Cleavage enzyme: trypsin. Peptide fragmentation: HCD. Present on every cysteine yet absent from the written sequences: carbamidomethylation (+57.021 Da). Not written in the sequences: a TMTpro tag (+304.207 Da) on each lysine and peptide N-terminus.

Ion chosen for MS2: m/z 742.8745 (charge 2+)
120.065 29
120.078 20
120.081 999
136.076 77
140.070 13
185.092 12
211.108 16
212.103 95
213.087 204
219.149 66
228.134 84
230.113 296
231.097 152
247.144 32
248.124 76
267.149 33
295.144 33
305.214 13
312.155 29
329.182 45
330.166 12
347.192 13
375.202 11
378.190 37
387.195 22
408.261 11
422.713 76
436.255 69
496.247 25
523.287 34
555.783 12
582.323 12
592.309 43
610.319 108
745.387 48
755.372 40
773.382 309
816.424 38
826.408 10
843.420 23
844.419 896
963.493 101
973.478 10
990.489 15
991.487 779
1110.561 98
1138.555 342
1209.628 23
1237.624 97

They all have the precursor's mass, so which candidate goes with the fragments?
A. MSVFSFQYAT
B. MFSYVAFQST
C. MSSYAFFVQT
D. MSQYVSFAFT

Which one? C, MSSYAFFVQT. Counting the matched b and y ions gives 3 for A, 2 for B, 11 for C and 3 for D.

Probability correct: 99%
Fragment ions:
y1 120.065
F immonium 120.081
Y immonium 136.076
internal FV-CO 219.149
internal VQ 228.134
y2-H2O 230.113
y2-NH3 231.097
internal FV 247.144
y2 248.124
internal FF-CO 267.149
internal FF 295.144
tag ion 305.214
y3-H2O 329.182
y3-NH3 330.166
y3 347.192
internal FVQ 375.202
a1 408.261
b1 436.255
b2 523.287
a3 582.323
b3-H2O 592.309
b3 610.319
a4 745.387
b4-H2O 755.372
b4 773.382
a5 816.424
b5-H2O 826.408
b5 844.419
a6 963.493
b6-H2O 973.478
b6 991.487
a7 1110.561
b7 1138.555
a8 1209.628
b8 1237.624